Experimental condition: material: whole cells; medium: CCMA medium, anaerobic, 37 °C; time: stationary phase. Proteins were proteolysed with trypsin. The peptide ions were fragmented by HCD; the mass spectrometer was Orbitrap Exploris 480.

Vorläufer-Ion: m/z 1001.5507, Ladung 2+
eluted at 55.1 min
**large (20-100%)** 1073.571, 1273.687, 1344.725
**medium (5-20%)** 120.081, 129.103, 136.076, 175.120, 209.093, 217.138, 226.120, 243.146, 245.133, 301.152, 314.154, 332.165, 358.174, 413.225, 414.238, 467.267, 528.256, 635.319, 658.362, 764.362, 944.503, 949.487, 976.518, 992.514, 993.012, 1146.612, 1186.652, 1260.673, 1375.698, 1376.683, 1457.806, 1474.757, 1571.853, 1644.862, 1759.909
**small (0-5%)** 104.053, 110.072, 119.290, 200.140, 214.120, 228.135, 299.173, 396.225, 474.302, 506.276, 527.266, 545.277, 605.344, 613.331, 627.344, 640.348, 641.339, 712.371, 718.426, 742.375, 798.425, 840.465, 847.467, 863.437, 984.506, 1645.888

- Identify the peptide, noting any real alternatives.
  MLSVNLASLPIVEEMISR
Confidence in the match: firm, 99%
Other candidates: nothing close

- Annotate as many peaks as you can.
  175.120,y1
506.276,y4
635.319,y5
764.362,y6
863.437,y7
976.518,y8
1073.571,y9
1186.652,y10
1273.687,y11
1344.725,y12
1457.806,y13
1571.853,y14
245.133,b2
332.165,b3
545.277,b5
658.362,b6
314.154,b3-H2O
413.225,b4-H2O
527.266,b5-H2O
640.348,b6-H2O
641.339,b6-NH3
712.371,b7-NH3
798.425,b8-H2O
217.138,a2
200.140,int NL-CO
214.120,int VN
228.135,int NL
299.173,int NLA
301.152,int SVN
414.238,int LSVN
104.053,immonium M

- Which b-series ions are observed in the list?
  b2, b3, b5 and b6.